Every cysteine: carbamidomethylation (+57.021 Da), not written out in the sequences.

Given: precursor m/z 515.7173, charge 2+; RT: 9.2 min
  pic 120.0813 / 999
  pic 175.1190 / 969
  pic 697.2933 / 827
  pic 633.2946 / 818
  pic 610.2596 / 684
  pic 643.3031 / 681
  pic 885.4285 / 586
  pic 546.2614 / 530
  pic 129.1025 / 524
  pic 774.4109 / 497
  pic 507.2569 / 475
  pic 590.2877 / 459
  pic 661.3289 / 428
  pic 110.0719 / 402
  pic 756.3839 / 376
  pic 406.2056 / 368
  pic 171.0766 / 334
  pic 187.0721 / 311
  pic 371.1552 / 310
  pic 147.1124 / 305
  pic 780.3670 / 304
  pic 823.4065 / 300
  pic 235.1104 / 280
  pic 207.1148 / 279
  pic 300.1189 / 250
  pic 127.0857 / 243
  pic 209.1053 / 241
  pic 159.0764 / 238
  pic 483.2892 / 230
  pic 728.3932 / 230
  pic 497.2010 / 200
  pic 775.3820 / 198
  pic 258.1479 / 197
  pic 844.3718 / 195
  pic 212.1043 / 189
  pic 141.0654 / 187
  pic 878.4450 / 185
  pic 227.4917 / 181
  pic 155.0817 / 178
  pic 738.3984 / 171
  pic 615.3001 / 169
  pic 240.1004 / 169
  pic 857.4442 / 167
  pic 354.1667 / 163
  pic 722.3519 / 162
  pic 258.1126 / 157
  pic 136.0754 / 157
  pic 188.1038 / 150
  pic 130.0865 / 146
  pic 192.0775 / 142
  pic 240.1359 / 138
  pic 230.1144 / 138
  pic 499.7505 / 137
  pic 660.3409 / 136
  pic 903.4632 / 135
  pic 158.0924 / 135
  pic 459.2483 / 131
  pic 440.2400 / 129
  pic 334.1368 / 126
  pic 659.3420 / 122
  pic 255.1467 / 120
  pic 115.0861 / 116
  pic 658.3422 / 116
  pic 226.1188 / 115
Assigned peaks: 120.08 is immonium F, 158.09 is y1-NH3, 159.08 is a2, 175.12 is y1, 187.07 is b2, 334.14 is b3, 406.21 is y4, 546.26 is y6-CH4SO, 610.26 is y6, 633.29 is y7-CH4SO, 697.29 is y7, 780.37 is y8-CH4SO, 844.37 is y8
Likeliest peptide: ADFSGM(+15.99)SSGR, 0.99
Elemental formula: C40H63N13O17S; Error: +1.4 ppm; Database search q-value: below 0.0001; Protein's organism: Bos taurus; Neutral mass: 1029.420 Da; Residues the ladder does not order: A1-D2, G5-M6, S7-G9
Looks chimeric with: KQQEELEK (2+, m/z 516.27): 147.11 is y1, 643.30 is b5, 756.38 is b6, 775.38 is y6, 885.43 is b7

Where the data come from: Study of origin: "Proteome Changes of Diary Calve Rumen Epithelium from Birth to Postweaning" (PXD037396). Organism of origin: Bos taurus. Sample conditions: strain: Holstein; material: rumen epithelium. The proteins were cleaved with trypsin. MS/MS on Q Exactive HF, fragmentation by HCD.